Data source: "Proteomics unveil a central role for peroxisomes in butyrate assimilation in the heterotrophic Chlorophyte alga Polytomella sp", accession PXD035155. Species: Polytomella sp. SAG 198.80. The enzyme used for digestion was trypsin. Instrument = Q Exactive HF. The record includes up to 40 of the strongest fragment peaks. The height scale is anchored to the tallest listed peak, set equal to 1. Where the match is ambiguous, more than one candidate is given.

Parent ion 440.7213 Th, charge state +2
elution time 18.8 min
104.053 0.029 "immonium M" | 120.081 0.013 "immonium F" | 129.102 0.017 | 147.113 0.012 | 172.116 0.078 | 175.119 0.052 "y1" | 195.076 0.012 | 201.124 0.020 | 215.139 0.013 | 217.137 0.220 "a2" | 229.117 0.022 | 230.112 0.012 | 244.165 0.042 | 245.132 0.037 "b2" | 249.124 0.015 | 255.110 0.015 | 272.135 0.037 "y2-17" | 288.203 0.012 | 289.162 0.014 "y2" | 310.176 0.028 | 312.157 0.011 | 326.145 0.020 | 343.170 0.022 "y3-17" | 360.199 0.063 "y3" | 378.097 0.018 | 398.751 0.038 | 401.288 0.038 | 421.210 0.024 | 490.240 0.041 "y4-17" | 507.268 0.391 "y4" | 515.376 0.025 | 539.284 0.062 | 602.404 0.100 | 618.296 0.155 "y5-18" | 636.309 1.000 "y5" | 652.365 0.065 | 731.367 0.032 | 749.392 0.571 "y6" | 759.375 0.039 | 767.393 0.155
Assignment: MLEFANR 0.99
Chemical formula: C38H61N11O11S
Theoretical neutral mass: 879.4273 Da
Precursor error: +0.9 ppm
Matched intensity: 74%
Backbone bonds with an ion: 6 of 6
From protein: Plasma membrane ATPase (PPAR00522_LOCUS13731, A0A7S0V2Q9)
Protein positions: 458-464
Precursor neutral mass: 879.428 Da